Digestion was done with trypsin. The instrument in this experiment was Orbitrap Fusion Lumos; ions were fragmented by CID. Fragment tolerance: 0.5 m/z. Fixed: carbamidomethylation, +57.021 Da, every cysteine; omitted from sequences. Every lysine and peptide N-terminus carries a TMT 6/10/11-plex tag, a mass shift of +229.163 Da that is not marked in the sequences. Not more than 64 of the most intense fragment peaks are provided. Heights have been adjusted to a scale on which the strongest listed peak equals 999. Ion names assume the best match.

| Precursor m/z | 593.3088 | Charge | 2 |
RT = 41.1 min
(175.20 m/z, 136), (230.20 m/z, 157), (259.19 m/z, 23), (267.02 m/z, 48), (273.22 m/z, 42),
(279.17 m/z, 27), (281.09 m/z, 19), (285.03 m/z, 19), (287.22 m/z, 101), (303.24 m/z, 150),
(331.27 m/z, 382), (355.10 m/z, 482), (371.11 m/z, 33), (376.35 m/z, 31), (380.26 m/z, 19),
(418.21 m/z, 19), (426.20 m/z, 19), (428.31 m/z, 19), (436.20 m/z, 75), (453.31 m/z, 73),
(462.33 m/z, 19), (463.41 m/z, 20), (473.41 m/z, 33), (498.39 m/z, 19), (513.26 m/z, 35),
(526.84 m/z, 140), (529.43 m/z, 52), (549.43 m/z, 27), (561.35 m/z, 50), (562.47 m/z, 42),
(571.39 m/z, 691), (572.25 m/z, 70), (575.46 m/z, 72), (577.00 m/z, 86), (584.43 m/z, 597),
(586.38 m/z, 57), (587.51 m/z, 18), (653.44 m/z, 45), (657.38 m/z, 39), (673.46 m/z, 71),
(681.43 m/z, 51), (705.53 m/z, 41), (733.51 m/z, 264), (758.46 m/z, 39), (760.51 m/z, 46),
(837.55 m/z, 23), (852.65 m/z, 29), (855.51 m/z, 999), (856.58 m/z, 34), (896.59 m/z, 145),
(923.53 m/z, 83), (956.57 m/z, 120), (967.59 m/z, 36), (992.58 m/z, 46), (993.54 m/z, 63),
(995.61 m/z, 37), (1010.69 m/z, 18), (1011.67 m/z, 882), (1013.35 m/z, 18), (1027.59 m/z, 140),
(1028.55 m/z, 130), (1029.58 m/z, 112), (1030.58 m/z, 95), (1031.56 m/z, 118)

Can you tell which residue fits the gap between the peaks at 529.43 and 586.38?
The gap amounts to 56.95; the matching residue is glycine (G) at residue mass 57.02.

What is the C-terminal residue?
That is arginine (R).

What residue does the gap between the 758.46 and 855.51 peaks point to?
Gap of 97.05 observed, consistent with residue mass 97.05 for proline (P).

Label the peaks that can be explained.
* 175.20 = y1
* 453.31 = y3
* 657.38 = y5
* 758.46 = y6
* 855.51 = y7
* 331.27 = b1
* 428.31 = b2
* 529.43 = b3
* 586.38 = b4
* 733.51 = b5
* 896.59 = b6
* 1011.67 = b7
* 273.22 = y2-NH3
* 436.20 = y3-NH3
* 837.55 = y7-H2O
* 993.54 = b7-H2O
* 303.24 = a1
* 705.53 = a5
* 584.43 = p-H2O++
* 587.51 = b4 iso1
* 856.58 = y7 iso1

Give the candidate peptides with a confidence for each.
TPTGFYDR
Match confidence: high, 99%

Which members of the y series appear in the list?
y1, y3, y5, y6 and y7.